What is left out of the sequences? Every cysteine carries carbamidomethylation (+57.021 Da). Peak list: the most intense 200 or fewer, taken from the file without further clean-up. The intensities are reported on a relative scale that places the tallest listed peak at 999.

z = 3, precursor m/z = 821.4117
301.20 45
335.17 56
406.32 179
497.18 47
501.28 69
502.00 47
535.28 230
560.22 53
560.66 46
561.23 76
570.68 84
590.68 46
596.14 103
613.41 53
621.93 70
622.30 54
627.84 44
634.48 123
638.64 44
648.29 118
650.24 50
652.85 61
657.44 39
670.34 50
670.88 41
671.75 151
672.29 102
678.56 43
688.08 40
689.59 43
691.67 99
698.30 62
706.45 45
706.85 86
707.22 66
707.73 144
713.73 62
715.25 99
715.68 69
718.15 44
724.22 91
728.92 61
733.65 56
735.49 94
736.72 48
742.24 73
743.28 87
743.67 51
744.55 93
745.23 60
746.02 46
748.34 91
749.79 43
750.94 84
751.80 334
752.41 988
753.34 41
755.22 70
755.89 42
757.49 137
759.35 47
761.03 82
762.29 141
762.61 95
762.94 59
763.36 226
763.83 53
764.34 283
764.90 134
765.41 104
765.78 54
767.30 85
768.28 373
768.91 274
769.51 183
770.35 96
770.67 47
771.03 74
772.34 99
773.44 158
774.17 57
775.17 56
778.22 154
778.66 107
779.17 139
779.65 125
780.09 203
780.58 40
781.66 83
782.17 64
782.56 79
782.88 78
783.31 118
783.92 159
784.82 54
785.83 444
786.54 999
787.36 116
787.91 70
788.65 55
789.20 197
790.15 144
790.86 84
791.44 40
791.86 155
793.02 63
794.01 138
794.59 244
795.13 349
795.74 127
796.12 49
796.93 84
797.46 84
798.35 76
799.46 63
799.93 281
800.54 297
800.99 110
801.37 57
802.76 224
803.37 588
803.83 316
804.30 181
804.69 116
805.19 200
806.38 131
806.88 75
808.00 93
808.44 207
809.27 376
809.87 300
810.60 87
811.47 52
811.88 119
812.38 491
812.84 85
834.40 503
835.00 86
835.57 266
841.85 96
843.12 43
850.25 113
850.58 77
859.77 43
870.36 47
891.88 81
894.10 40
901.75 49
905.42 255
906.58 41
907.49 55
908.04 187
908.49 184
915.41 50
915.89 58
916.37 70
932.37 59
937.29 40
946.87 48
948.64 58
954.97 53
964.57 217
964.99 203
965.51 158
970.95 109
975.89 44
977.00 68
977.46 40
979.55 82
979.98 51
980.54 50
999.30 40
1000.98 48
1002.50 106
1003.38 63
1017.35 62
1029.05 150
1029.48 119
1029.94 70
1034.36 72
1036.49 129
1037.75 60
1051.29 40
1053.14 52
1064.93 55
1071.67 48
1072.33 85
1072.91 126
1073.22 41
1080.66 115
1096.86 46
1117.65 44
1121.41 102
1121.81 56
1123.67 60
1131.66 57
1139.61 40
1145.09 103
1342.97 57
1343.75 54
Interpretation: IVESSEQGKSLLASQAADIEACR
P(correct): 0.99
PTMs: only the fixed ones | Error: +0.6 ppm | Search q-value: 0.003 | Stretches of unproven order: I1-Q7, G8-Q15, C22-R23
Identified fragments:
- y2, 335.17
- y3, 406.32
- y4, 535.28
- y5, 648.29
- y6, 763.36
- b7, 773.44
- b15++, 779.65
- b8-H2O, 812.38
- y7, 834.40
- y8, 905.42
- y8 iso1, 906.58
- b18++, 908.04
- b19++, 964.57
- b20++, 1029.05

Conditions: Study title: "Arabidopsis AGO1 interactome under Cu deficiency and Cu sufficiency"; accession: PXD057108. Sample origin: Arabidopsis thaliana. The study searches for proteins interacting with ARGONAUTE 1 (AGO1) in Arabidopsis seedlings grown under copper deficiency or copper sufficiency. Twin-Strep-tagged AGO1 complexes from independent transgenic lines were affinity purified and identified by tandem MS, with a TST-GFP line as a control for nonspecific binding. Peptides were generated by digestion with trypsin. The instrument was Orbitrap Fusion, and the fragmentation method was CID. MS2 resolution: low (0.5 m/z tolerance).